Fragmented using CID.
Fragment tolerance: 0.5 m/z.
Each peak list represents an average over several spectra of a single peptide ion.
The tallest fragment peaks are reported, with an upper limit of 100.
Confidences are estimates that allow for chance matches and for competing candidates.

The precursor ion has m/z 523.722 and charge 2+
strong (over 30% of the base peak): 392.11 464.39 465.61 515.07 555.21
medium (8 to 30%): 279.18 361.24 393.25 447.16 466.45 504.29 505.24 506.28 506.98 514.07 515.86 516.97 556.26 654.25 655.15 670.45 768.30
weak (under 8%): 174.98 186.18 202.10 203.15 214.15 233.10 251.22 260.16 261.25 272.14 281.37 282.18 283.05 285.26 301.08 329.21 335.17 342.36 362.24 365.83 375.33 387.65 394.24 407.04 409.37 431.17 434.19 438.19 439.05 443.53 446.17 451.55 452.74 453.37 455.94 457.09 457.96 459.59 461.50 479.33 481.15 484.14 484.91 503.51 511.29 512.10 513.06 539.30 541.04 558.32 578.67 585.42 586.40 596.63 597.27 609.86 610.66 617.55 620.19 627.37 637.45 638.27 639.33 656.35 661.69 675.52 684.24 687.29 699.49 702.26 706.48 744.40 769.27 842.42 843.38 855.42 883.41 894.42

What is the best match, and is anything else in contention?
#1 YDNVYGC(cam)R - near certain

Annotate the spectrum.
b2 279.18, y2 335.17, y3 392.11, precursor-H2O++ 515.07, y4 555.21, y4 isotope 556.26, b5-NH3 638.27, b5-NH3 isotope 639.33, y5 654.25, b5 655.15, b5 isotope 656.35, a6 684.24, y6 768.30, y6 isotope 769.27, y7 883.41

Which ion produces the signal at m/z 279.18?
m/z: 279.18 | Ion: b2 | Description: the first 2 residues (YD), charge 1+

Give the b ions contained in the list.
b2 and b5.

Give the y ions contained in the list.
y2, y3, y4, y5, y6 and y7.

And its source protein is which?
Adenosylhomocysteinase (PFE1050w, P50250), residues 233 to 240.